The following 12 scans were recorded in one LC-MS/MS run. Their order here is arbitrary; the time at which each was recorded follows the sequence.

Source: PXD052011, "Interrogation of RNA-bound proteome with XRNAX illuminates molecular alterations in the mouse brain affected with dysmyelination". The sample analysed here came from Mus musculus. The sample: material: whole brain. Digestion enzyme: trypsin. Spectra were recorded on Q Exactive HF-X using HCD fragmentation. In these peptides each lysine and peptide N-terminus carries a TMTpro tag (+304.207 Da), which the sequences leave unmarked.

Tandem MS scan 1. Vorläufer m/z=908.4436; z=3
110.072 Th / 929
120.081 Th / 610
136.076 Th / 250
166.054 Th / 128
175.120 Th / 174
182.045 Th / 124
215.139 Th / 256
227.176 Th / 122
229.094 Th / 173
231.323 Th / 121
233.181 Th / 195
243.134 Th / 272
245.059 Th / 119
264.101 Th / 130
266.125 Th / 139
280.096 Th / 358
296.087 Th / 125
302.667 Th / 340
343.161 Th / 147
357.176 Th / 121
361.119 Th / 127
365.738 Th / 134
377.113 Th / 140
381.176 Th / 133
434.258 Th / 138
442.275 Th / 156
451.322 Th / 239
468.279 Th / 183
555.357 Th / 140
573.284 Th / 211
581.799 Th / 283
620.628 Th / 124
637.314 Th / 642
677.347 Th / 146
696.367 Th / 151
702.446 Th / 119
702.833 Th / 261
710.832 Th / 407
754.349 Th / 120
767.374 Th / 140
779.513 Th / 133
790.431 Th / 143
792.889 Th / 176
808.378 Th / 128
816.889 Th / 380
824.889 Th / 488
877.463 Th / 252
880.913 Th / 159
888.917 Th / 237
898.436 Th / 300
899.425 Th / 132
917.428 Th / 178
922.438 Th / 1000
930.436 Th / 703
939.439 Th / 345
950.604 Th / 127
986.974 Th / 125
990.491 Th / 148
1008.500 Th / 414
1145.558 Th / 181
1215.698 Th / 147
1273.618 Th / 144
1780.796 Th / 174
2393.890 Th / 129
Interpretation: EENLSMHQM(ox)LDQTLLELNNM, high; alternatively EENLSMHQMLDQTLLELNNM(ox), very low
Localization is not certain.
Fragment ions (best match): 110.072 -> imm(H) | 264.101 -> y_2 | 357.176 -> internal ENL | 361.119 -> y_3-NH3 | 434.258 -> b_1 | 573.284 -> b_7^2 | 637.314 -> b_8^2 | 677.347 -> b_3 | 710.832 -> b_9^2 | 767.374 -> b_10^2 | 790.431 -> b_4 | 824.889 -> b_11^2 | 877.463 -> b_5 | 888.917 -> b_12^2 | 930.436 -> b_13-H2O^2 | 939.439 -> b_13^2 | 986.974 -> b_14-H2O^2 | 990.491 -> b_6-H2O | 1008.500 -> b_6 | 1145.558 -> b_7 | 1273.618 -> b_8
Retention time: 76.3 min

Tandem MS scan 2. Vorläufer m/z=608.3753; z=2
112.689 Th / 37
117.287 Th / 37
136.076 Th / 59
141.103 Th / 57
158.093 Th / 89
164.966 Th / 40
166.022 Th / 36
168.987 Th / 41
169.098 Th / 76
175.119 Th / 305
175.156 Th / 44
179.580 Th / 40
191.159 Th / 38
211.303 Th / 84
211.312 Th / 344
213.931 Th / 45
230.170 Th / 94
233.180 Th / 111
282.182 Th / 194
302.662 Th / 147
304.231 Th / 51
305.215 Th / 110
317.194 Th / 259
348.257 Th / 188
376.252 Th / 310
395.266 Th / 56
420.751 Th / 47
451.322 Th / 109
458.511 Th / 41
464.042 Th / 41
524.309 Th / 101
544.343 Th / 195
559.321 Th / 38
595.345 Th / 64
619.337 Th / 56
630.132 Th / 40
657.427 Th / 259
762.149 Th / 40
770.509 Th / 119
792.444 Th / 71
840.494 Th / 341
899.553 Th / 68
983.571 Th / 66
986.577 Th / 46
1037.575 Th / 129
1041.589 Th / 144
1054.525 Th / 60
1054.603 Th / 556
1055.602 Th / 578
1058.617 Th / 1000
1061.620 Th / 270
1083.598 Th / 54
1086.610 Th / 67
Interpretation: APALLEAAR, very high
Fragment ions: 158.093 -> y_1-NH3 | 175.119 -> y_1 | 282.182 -> internal PAL | 305.215 -> intact tag | 317.194 -> y_3 | 348.257 -> a_1 | 376.252 -> b_1 | 395.266 -> internal PALL | 420.751 -> y_8^2 | 524.309 -> internal PALLE | 544.343 -> b_3 | 559.321 -> y_5 | 595.345 -> internal PALLEA | 657.427 -> b_4 | 770.509 -> b_5 | 840.494 -> y_8 | 899.553 -> b_6
Retention time: 48.6 min

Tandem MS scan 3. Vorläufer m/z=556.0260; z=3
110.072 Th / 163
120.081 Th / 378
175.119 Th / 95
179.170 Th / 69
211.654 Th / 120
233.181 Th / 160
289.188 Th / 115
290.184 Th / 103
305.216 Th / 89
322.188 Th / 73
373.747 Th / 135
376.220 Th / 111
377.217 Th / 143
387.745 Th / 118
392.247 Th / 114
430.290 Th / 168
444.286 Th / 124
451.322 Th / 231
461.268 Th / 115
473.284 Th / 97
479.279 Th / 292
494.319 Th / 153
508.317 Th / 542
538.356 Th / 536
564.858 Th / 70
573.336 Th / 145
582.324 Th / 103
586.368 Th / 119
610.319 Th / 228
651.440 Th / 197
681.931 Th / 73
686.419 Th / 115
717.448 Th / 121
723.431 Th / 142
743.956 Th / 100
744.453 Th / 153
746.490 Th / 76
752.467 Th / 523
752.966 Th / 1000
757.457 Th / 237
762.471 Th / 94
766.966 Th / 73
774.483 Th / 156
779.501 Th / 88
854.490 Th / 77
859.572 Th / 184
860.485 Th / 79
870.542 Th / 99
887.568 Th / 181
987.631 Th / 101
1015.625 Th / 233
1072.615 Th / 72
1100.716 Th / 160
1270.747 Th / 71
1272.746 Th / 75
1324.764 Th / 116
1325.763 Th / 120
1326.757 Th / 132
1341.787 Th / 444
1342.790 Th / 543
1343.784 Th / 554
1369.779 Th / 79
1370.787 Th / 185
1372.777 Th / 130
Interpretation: RELAIQISK, very high
Fragment ions: 305.216 -> intact tag | 387.745 -> b_4^2 | 444.286 -> b_5^2 | 451.322 -> y_1 | 508.317 -> b_6^2 | 538.356 -> y_2 | 564.858 -> b_7^2 | 573.336 -> b_2-NH3 | 651.440 -> y_3 | 686.419 -> b_3-NH3 | 746.490 -> a_4 | 757.457 -> b_4-NH3 | 762.471 -> y_4-NH3 | 774.483 -> b_4 | 779.501 -> y_4 | 859.572 -> a_5 | 870.542 -> b_5-NH3 | 887.568 -> b_5 | 987.631 -> a_6 | 1015.625 -> b_6
Retention time: 45.5 min

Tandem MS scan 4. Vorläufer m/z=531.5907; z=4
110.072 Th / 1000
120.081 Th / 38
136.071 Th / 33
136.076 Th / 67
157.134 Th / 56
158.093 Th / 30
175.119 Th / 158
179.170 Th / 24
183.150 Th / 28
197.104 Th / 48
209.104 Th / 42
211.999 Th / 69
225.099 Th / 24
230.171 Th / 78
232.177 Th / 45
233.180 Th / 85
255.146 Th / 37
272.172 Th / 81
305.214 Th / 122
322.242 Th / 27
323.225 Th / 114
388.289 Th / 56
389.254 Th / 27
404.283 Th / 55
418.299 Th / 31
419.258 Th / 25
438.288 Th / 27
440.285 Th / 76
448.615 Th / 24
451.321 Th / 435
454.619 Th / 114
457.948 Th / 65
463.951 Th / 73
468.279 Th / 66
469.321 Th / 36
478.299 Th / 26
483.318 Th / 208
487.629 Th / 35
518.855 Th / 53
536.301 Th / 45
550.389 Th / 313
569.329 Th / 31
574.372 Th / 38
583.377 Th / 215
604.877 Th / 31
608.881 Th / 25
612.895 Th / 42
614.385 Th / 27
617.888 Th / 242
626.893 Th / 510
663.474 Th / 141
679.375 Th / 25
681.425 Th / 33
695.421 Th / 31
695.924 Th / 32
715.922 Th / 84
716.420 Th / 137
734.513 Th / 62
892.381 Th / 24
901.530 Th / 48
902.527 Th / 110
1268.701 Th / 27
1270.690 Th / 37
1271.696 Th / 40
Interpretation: VEKVTSHAIVK, very high
Fragment ions: 110.072 -> imm(H) | 197.104 -> internal SH-CO | 209.104 -> internal HA | 225.099 -> internal SH | 305.214 -> intact tag | 404.283 -> b_1 | 451.321 -> y_1 | 463.951 -> b_7^3 | 483.318 -> b_3^2 | 487.629 -> b_8^3 | 550.389 -> y_2 | 574.372 -> b_5-H2O^2 | 583.377 -> b_5^2 | 617.888 -> b_6-H2O^2 | 626.893 -> b_6^2 | 663.474 -> y_3 | 695.421 -> b_7^2 | 695.924 -> b_7^2 M+1 | 734.513 -> y_4
Retention time: 39.6 min

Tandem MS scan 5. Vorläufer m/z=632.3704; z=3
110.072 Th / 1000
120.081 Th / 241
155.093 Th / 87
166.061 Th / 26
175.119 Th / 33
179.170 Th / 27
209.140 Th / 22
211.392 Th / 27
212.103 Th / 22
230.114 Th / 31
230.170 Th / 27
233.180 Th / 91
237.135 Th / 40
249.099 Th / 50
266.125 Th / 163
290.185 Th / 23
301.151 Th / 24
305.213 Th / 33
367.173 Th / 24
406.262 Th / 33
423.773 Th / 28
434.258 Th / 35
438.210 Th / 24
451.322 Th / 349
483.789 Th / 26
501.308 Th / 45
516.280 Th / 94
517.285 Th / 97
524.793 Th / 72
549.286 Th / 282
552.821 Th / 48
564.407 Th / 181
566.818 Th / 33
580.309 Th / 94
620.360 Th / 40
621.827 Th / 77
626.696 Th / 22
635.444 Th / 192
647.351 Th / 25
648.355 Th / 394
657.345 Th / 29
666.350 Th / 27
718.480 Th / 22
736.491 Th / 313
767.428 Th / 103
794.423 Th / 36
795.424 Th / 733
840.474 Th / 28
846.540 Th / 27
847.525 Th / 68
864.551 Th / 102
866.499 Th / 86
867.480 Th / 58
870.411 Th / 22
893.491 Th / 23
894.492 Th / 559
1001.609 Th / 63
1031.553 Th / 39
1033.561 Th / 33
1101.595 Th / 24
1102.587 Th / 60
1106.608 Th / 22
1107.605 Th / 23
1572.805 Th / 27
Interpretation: EDVFVHQTAIK, very high
Fragment ions: 110.072 -> imm(H) | 120.081 -> imm(F) | 209.140 -> internal VH-CO | 212.103 -> internal QT-H2O | 230.114 -> internal QT | 237.135 -> internal VH | 266.125 -> internal HQ | 301.151 -> internal QTA | 305.213 -> intact tag | 367.173 -> internal HQT | 406.262 -> a_1 | 423.773 -> y_5-H2O^2 | 434.258 -> b_1 | 438.210 -> internal HQTA | 451.322 -> y_1 | 501.308 -> y_6^2 | 516.280 -> b_6^2 | 549.286 -> b_2 | 564.407 -> y_2 | 580.309 -> b_7^2 | 620.360 -> a_3 | 621.827 -> b_8-H2O^2 | 626.696 -> parent-NH3^3 | 635.444 -> y_3 | 648.355 -> b_3 | 657.345 -> b_9-H2O^2 | 666.350 -> b_9^2 | 718.480 -> y_4-H2O | 736.491 -> y_4 | 767.428 -> a_4 | 795.424 -> b_4 | 846.540 -> y_5-H2O | 847.525 -> y_5-NH3 | 864.551 -> y_5 | 866.499 -> a_5 | 894.492 -> b_5 | 1001.609 -> y_6 | 1031.553 -> b_6
Retention time: 46.3 min

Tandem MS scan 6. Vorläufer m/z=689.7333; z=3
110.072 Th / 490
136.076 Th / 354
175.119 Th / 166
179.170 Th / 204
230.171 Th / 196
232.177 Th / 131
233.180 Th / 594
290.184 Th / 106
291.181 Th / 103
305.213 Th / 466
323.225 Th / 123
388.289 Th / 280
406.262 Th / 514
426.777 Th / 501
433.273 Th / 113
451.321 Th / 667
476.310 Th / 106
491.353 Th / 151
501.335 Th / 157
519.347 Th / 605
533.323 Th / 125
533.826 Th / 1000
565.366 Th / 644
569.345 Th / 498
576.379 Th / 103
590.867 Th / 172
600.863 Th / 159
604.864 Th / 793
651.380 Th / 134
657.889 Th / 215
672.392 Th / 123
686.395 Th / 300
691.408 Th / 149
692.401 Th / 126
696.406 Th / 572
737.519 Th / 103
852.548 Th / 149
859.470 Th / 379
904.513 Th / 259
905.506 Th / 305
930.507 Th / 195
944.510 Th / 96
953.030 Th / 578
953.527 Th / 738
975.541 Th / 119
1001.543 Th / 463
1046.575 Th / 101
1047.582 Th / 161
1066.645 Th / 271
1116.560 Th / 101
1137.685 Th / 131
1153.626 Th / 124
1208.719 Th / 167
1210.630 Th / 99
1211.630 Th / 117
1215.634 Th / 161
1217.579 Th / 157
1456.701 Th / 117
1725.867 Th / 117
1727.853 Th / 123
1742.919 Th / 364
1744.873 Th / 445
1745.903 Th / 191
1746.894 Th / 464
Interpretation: KDVDAAYMNK, very high
Fragment ions: 136.076 -> imm(Y) | 305.213 -> intact tag | 426.777 -> b_2^2 | 451.321 -> y_1 | 476.310 -> b_3^2 | 533.826 -> b_4^2 | 565.366 -> y_2 | 569.345 -> b_5^2 | 604.864 -> b_6^2 | 686.395 -> b_7^2 | 696.406 -> y_3 | 737.519 -> b_1 | 852.548 -> b_2 | 859.470 -> y_4 | 930.507 -> y_5 | 1001.543 -> y_6 | 1066.645 -> b_4 | 1137.685 -> b_5 | 1208.719 -> b_6 | 1215.634 -> y_8
Retention time: 42.7 min

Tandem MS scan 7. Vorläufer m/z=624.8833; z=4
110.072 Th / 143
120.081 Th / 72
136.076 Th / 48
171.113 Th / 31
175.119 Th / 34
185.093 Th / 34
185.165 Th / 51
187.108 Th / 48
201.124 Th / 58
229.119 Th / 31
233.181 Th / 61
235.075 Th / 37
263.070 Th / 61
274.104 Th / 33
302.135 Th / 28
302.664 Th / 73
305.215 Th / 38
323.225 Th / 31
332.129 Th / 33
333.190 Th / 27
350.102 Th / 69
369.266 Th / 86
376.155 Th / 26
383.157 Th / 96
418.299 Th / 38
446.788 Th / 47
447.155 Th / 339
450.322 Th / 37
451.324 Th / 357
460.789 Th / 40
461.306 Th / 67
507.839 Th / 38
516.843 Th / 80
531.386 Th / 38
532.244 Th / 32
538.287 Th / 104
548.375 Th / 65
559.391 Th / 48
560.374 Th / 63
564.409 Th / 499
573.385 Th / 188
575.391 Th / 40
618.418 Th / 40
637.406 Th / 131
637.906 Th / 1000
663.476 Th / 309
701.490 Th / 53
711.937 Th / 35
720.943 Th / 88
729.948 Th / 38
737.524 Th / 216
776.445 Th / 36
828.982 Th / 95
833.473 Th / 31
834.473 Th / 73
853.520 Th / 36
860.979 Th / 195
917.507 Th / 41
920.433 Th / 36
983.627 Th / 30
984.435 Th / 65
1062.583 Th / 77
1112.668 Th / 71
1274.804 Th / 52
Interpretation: KPPTLEPSM(ox)DIVLK, very high
Fragment ions: 185.093 -> internal PS | 201.124 -> internal DI-CO | 229.119 -> internal DI | 235.075 -> internal SM(ox) | 263.070 -> internal M(ox)D | 305.215 -> intact tag | 332.129 -> internal PSM(ox) | 350.102 -> internal SM(ox)D | 369.266 -> b_1^2 | 376.155 -> internal M(ox)DI | 447.155 -> internal PSM(ox)D | 451.324 -> y_1 | 507.839 -> b_4-H2O^2 | 516.843 -> b_4^2 | 538.287 -> internal PPTLE | 564.409 -> y_2 | 573.385 -> b_5^2 | 637.906 -> b_6^2 | 663.476 -> y_3 | 720.943 -> b_8-H2O^2 | 729.948 -> b_8^2 | 737.524 -> b_1 | 860.979 -> b_10^2 | 1274.804 -> b_6
Retention time: 54.9 min

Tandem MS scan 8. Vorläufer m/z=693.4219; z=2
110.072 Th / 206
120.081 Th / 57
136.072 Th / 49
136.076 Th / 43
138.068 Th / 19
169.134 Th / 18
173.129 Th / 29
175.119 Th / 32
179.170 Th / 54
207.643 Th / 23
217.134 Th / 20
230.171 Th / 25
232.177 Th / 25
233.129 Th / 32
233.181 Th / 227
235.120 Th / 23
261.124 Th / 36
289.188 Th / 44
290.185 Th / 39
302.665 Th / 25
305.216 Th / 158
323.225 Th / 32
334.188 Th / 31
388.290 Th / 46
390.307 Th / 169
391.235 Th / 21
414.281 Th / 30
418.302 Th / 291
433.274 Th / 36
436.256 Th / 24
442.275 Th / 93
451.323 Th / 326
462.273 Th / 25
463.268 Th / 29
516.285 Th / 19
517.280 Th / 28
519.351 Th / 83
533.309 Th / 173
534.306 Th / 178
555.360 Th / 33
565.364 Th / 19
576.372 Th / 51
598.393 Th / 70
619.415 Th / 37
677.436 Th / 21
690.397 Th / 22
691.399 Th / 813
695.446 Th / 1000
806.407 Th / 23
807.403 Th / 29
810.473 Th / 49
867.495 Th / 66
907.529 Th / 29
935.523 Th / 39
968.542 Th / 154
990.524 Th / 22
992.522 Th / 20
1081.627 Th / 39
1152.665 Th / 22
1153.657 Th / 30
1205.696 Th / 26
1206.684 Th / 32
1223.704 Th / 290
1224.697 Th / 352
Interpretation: ITGDPFK, very high
Fragment ions: 120.081 -> imm(F) | 305.216 -> intact tag | 390.307 -> a_1 | 418.302 -> b_1 | 451.323 -> y_1 | 519.351 -> b_2 | 576.372 -> b_3 | 598.393 -> y_2 | 677.436 -> y_3-H2O | 691.399 -> b_4 | 695.446 -> y_3 | 810.473 -> y_4 | 867.495 -> y_5 | 907.529 -> a_6 | 935.523 -> b_6 | 968.542 -> y_6
Retention time: 53.2 min

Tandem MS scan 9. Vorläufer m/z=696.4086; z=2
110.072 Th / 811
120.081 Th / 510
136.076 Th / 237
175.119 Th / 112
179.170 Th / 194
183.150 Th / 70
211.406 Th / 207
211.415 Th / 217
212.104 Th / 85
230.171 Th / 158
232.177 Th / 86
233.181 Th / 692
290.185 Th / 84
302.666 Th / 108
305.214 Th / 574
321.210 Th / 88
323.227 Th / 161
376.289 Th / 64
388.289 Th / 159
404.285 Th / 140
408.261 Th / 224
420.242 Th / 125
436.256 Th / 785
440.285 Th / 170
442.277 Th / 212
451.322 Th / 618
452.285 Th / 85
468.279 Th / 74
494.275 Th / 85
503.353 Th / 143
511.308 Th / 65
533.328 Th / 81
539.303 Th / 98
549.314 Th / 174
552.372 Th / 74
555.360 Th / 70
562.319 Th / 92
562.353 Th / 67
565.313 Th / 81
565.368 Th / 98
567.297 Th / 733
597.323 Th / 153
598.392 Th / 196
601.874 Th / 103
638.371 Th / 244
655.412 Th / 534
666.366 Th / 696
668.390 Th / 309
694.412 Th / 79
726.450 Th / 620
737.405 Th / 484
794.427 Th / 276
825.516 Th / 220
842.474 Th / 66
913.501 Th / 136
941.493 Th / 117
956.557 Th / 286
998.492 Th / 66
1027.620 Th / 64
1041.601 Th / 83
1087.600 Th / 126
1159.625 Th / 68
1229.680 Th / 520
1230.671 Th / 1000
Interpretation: MMVAGFK, very high
Fragment ions: 120.081 -> imm(F) | 305.214 -> intact tag | 408.261 -> a_1 | 436.256 -> b_1 | 451.322 -> y_1 | 539.303 -> a_2 | 567.297 -> b_2 | 598.392 -> y_2 | 638.371 -> a_3 | 655.412 -> y_3 | 666.366 -> b_3 | 726.450 -> y_4 | 737.405 -> b_4 | 794.427 -> b_5 | 825.516 -> y_5 | 913.501 -> a_6 | 941.493 -> b_6 | 956.557 -> y_6
Retention time: 56.8 min

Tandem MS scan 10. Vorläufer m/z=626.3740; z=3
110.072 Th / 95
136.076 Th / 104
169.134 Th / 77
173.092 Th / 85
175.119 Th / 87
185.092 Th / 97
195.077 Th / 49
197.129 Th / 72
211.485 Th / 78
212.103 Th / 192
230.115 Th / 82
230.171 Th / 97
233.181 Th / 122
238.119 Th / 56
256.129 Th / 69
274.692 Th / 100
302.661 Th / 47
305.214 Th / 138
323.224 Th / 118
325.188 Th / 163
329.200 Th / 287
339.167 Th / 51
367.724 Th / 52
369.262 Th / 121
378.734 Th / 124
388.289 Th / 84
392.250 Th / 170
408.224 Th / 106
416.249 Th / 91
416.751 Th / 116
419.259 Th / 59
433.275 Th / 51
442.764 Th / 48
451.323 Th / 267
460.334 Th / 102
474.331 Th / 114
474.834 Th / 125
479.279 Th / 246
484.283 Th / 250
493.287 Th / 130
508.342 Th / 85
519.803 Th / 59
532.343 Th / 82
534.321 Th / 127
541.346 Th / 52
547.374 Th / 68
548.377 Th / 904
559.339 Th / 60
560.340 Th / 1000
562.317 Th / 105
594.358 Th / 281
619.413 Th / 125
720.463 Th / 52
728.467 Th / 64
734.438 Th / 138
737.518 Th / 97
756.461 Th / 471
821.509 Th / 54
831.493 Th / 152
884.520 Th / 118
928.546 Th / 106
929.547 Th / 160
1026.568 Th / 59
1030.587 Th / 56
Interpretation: SPAPVQTATTAPK, very high
Fragment ions: 274.692 -> y_2^2 | 305.214 -> intact tag | 325.188 -> internal PVQ | 392.250 -> b_1 | 451.323 -> y_1 | 532.343 -> a_3 | 548.377 -> y_2 | 560.340 -> b_3 | 619.413 -> y_3 | 720.463 -> y_4 | 728.467 -> a_5 | 734.438 -> y_12-H2O^2 | 756.461 -> b_5 | 821.509 -> y_5 | 884.520 -> b_6
Retention time: 40.0 min

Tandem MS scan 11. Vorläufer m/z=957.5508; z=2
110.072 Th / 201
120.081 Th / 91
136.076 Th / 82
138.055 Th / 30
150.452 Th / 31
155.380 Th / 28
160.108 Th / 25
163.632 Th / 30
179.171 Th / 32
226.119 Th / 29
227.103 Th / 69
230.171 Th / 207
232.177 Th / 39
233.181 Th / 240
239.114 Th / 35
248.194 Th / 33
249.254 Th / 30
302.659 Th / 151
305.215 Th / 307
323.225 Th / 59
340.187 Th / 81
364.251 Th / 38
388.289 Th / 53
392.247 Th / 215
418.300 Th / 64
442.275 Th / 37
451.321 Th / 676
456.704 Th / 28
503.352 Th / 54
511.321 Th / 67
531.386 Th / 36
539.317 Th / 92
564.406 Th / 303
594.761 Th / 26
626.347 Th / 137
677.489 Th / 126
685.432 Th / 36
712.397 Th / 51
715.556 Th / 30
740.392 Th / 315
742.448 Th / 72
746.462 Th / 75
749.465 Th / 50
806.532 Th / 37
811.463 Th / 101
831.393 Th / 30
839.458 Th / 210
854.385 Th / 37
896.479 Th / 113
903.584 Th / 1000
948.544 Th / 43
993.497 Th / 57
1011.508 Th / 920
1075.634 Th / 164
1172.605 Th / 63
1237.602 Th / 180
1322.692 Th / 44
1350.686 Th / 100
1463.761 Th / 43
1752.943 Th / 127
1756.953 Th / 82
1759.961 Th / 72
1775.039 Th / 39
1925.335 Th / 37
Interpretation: SFSNVGDPEIIK, very high
Fragment ions: 120.081 -> imm(F) | 227.103 -> internal PE | 305.215 -> intact tag | 340.187 -> internal PEI | 364.251 -> a_1 | 392.247 -> b_1 | 451.321 -> y_1 | 511.321 -> a_2 | 539.317 -> b_2 | 564.406 -> y_2 | 626.347 -> b_3 | 677.489 -> y_3 | 712.397 -> a_4 | 740.392 -> b_4 | 806.532 -> y_4 | 811.463 -> a_5 | 839.458 -> b_5 | 896.479 -> b_6 | 903.584 -> y_5 | 948.544 -> parent-H2O^2 | 993.497 -> b_7-H2O | 1011.508 -> b_7 | 1075.634 -> y_7 | 1237.602 -> b_9 | 1322.692 -> a_10 | 1350.686 -> b_10 | 1463.761 -> b_11
Retention time: 57.1 min

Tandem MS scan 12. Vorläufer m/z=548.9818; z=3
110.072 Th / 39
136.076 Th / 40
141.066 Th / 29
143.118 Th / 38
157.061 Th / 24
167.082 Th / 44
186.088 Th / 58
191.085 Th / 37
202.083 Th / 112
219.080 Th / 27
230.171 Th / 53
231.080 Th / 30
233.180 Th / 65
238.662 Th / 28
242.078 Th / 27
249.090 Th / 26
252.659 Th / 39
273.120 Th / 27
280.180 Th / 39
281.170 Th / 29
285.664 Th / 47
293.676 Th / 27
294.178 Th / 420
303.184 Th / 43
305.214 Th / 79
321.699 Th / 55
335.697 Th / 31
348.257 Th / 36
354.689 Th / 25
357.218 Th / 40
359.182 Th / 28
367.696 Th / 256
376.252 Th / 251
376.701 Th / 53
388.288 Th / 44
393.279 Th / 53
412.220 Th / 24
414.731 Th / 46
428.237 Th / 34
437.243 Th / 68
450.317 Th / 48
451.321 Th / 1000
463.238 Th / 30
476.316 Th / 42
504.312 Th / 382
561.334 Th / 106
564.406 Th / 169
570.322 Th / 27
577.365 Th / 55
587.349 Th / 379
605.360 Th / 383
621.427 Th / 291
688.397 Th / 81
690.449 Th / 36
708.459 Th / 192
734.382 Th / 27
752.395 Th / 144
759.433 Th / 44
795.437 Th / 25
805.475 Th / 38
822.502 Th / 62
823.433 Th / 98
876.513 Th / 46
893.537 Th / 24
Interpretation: AQTM(ox)ANSGIK, very high
Fragment ions: 186.088 -> internal AN | 191.085 -> internal M(ox)A-CO | 202.083 -> internal NS | 219.080 -> internal M(ox)A | 231.080 -> internal TM(ox)-H2O | 249.090 -> internal TM(ox) | 273.120 -> internal ANS | 305.214 -> intact tag | 348.257 -> a_1 | 376.252 -> b_1 | 451.321 -> y_1 | 476.316 -> a_2 | 504.312 -> b_2 | 564.406 -> y_2 | 577.365 -> a_3 | 587.349 -> b_3-H2O | 605.360 -> b_3 | 621.427 -> y_3 | 688.397 -> b_4-CH4SO | 690.449 -> y_4-H2O | 708.459 -> y_4 | 734.382 -> b_4-H2O | 752.395 -> b_4 | 759.433 -> b_5-CH4SO | 795.437 -> a_5 | 805.475 -> y_5-NH3 | 822.502 -> y_5 | 823.433 -> b_5 | 876.513 -> y_6-NH3 | 893.537 -> y_6
Retention time: 33.0 min